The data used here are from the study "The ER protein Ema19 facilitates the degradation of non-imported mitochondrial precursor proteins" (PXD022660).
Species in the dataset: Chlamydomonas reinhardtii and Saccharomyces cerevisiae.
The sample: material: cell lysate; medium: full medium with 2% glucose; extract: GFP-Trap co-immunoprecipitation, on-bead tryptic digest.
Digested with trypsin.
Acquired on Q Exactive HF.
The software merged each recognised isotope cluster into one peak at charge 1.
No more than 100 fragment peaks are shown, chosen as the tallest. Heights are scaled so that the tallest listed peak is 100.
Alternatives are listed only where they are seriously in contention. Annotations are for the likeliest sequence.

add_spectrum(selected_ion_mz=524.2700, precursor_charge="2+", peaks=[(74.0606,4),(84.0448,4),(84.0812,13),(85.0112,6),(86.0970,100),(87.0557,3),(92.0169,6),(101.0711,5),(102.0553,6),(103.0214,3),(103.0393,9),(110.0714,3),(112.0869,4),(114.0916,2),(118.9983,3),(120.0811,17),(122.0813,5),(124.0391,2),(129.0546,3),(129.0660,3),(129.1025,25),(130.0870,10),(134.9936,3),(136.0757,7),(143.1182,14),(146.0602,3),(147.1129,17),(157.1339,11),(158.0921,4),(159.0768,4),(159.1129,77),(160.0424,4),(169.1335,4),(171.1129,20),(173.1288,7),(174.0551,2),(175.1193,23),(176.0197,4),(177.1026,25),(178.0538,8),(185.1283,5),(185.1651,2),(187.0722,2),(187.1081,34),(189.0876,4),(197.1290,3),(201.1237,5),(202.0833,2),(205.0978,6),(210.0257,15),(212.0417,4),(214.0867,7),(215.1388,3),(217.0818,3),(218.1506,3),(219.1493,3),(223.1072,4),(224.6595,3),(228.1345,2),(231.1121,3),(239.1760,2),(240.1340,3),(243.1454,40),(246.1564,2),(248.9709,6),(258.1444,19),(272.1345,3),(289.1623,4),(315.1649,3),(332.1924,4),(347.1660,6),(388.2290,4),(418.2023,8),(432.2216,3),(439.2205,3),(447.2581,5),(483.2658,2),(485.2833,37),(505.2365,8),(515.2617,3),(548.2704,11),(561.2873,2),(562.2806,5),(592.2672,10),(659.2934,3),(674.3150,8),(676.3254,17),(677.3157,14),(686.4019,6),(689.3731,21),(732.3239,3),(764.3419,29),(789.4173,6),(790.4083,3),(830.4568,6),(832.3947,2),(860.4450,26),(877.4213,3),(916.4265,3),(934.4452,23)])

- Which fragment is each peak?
  147.1129 y1 +K
218.1506 y2 +A
332.1924 y3 +N
548.2704 y5 +SE
677.3157 y6 +E
764.3419 y7 +S
877.4213 y8 +L
439.2205 y8^2
934.4452 y9 +G
171.1129 b2 +IG
129.1025 y1-H2O
130.0870 y1-NH3
201.1237 y2-NH3
315.1649 y3-NH3
659.2934 y6-H2O
916.4265 y9-H2O
143.1182 a2
515.2617 prec-H2O^2
240.1340 internal-GLS-H2O
258.1444 internal-GLS
84.0448 immonium E-H2O
84.0812 immonium K-NH3
86.0970 immonium L/I
87.0557 immonium N
102.0553 immonium E

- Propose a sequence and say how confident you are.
  - IGLSESENAK | 99%

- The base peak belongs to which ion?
  Ion: immonium L/I. m/z: 86.0970. Corresponds to the immonium ion of leucine or isoleucine.

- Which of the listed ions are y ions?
  y1, y2, y3, y5, y6, y7, y8 and y9.

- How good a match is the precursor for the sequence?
  Theory gives m/z 524.2695; the error is then +1.0 ppm.

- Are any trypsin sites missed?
  Missed cleavages: none.